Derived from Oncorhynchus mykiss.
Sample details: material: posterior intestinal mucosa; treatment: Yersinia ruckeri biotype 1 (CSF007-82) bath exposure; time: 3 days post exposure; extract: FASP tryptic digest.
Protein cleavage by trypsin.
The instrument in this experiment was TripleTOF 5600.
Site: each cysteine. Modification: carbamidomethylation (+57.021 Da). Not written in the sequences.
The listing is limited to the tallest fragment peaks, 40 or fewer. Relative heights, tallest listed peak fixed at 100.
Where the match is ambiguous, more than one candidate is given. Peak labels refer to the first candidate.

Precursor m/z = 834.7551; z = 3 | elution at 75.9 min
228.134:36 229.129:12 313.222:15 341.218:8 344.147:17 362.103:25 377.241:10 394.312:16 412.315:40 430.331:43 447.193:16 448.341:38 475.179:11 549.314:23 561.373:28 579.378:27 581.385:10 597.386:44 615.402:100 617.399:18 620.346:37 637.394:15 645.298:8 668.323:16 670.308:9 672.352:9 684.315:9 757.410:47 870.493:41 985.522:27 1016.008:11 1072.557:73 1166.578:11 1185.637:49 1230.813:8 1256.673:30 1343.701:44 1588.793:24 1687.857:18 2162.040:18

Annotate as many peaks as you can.
228.134  b_3
313.222  a_4
341.218  b_4
344.147  int(DDL)
362.103  int(MDD)
549.314  y_4
620.346  y_5
672.352  y_12^2
757.410  y_6
870.493  y_7
985.522  y_8
1016.008  y_19^2
1072.557  y_9
1166.578  y_22^2
1185.637  y_10
1256.673  y_11
1343.701  y_12
1588.793  y_15
1687.857  y_16
2162.040  y_20

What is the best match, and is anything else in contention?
{"AVGLMDDLVGGMSALSDLHAFNLR": "very strong"}

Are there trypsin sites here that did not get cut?
Zero.